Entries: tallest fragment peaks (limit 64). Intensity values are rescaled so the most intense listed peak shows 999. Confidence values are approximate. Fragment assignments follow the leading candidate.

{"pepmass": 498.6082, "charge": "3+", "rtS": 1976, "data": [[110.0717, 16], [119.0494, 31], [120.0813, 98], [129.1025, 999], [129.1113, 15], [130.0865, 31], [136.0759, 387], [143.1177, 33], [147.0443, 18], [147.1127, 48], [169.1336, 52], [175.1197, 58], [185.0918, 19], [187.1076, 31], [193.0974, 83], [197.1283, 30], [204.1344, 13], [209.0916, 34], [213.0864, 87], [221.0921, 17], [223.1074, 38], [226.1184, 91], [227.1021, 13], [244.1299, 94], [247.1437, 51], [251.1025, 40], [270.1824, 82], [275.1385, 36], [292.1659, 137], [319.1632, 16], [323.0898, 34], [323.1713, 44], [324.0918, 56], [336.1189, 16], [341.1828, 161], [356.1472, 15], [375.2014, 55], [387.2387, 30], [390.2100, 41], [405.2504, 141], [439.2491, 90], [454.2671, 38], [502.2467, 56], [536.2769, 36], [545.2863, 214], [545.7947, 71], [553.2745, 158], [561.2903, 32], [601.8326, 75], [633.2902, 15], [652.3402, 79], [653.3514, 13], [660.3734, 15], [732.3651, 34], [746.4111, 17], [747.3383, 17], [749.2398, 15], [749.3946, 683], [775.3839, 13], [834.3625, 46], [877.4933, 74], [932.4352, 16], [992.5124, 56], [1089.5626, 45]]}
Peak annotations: 175.12 y1 +R, 390.21 y3 +TN, 553.27 y4 +Y, 652.34 y5 +V, 749.39 y6 +P, 375.20 y6^2, 877.49 y7 +K, 439.25 y7^2, 992.51 y8 +D, 1089.56 y9 +P, 545.29 y9^2, 601.83 y10^2 +I, 292.17 b2 +YK, 405.25 b3 +I, 732.37 y6-NH3, 536.28 y9-H2O^2, 275.14 b2-NH3, 387.24 b3-H2O, 169.13 internal-PV-CO, 185.09 internal-PD-CO, 197.13 internal-PV, 213.09 internal-PD, 244.13 internal-DK, 341.18 internal-PDK, 454.27 internal-KIPD, 136.08 Y immonium
Leading candidate: YKIPDKPVYTNR, probability 99%
Chemical formula: C69H108N18O19 | Theoretical neutral mass: 1492.8038 Da | Precursor error: -0.7 ppm | Matched intensity: 56% | Cleavages seen: 9 of 11 | Protein's organism: Clostridioides difficile | Residues whose order the peaks leave open: Y1-K2, T10-N11

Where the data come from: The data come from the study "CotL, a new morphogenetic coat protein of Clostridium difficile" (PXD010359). In terms of species, the sample is from Clostridioides difficile 630. Sample details: strain: 630; material: spores; extract: total spore proteins, urea 8 M. Digested with trypsin. Acquired on Q Exactive HF with HCD.